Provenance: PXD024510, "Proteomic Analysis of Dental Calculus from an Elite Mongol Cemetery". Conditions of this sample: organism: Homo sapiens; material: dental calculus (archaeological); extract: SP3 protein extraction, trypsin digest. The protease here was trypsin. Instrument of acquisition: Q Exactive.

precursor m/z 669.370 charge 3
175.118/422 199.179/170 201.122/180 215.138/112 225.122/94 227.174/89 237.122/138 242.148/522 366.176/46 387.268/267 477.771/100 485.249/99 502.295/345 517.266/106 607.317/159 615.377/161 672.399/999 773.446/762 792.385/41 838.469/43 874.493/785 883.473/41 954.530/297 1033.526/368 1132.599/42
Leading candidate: LQVEHPVTEVTTGLDLVR
Estimated probability: 0.99
Next best: none close
Formula: C88H148N24O29
Precursor neutral mass: 2005.088 Da
Order taken from the database: L1-Q2, V3-H5, P6-E9, L16-V17
Fragment ions: y1 (175.12) | int VT (201.12) | b2-NH3 (225.12) | b2 (242.15) | int VEH (366.18) | y3 (387.27) | y4 (502.30) | b9^2 (517.27) | b5 (607.32) | y5 (615.38) | y6 (672.40) | y7 (773.45) | y8 (874.49) | b9 (1033.53) | b10 (1132.60)